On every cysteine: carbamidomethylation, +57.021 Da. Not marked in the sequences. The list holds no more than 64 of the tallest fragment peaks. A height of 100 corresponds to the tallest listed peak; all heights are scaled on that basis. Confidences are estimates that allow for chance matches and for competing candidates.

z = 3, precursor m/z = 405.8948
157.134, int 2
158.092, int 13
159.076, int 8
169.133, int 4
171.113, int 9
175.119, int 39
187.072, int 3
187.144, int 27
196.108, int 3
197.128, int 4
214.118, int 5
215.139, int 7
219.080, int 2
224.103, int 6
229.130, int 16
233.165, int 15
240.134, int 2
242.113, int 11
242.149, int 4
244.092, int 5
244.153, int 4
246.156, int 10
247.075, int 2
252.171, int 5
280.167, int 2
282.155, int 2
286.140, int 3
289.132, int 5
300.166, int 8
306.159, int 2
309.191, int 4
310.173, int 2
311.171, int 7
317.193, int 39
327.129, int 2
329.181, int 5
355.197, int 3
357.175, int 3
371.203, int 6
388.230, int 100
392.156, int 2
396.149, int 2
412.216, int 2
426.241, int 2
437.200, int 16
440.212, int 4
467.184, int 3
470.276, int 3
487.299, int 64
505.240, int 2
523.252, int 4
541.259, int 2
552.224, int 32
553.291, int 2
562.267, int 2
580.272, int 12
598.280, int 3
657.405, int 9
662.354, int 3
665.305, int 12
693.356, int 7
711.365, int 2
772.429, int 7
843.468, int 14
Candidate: GTTIADGIVAAAR
Confidence: near certain
Modified residues: none; Formula: C51H90N16O18; Theoretical neutral mass: 1214.6619 Da; Precursor error: +0.6 ppm; Matched intensity: 71%; Bond coverage: 9 of 12; Taxon: Ruegeria pomeroyi; Observed mass: 1214.663 Da; Stretches of unproven order: G1-T2, T3-I4, G7-I8
Assignments:
158.092	y1-NH3
159.076	b2
171.113	internal GI
175.119	y1
187.072	internal AD
187.144	internal TI-CO
197.128	internal TI-H2O
214.118	internal AAA
215.139	internal TI
229.130	y2-NH3
242.113	b3-H2O
242.149	internal VAA
244.092	internal ADG
244.153	y5(2+)
246.156	y2
286.140	internal DGI
300.166	y3-NH3
317.193	y3
355.197	b4-H2O
357.175	internal IADG
371.203	y4-NH3
388.230	y4
470.276	y5-NH3
487.299	y5
541.259	b6-H2O
598.280	b7-H2O
657.405	y7
711.365	b8-H2O
772.429	y8
843.468	y9

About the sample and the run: The study covers Alteromonas macleodii and Ruegeria pomeroyi DSS-3. Sample conditions: strain: DSS-3; material: cells; medium: glucose + acetate. Proteolysis was carried out with trypsin. Acquired on Orbitrap Fusion.